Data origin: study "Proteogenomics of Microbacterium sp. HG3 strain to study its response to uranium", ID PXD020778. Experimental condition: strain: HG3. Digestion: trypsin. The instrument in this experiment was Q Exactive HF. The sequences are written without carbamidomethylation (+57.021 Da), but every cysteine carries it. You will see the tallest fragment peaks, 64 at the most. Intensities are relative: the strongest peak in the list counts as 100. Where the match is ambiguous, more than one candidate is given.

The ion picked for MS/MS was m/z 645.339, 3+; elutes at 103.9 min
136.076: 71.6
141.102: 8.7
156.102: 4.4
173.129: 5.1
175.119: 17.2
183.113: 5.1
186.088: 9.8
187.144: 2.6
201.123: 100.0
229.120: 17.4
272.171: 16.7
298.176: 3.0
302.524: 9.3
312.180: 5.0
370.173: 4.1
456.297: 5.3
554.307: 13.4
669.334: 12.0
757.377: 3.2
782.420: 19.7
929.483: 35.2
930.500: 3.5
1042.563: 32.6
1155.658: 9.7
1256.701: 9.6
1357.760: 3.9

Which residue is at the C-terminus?
The residue is arginine (R).

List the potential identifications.
DLYGQTTILFLDEIHR, 0.99

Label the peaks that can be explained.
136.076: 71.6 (immonium Y)
141.102: 8.7 (?)
156.102: 4.4 (?)
173.129: 5.1 (?)
175.119: 17.2 (y1)
183.113: 5.1 (?)
186.088: 9.8 (int. GQ)
187.144: 2.6 (?)
201.123: 100.0 (a2)
229.120: 17.4 (b2)
272.171: 16.7 (?)
298.176: 3.0 (?)
302.524: 9.3 (?)
312.180: 5.0 (y2)
370.173: 4.1 (?)
456.297: 5.3 (?)
554.307: 13.4 (y4)
669.334: 12.0 (y5)
757.377: 3.2 (?)
782.420: 19.7 (y6)
929.483: 35.2 (y7)
930.500: 3.5 (?)
1042.563: 32.6 (y8)
1155.658: 9.7 (y9)
1256.701: 9.6 (y10)
1357.760: 3.9 (y11)

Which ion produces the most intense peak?
It is a2 at m/z 201.123: the first 2 residues (DL), charge 1+, minus CO.

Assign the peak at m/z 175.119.
That's y1 at m/z 175.119, in other words the last residue (R), charge 1+.

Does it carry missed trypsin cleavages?
No, none.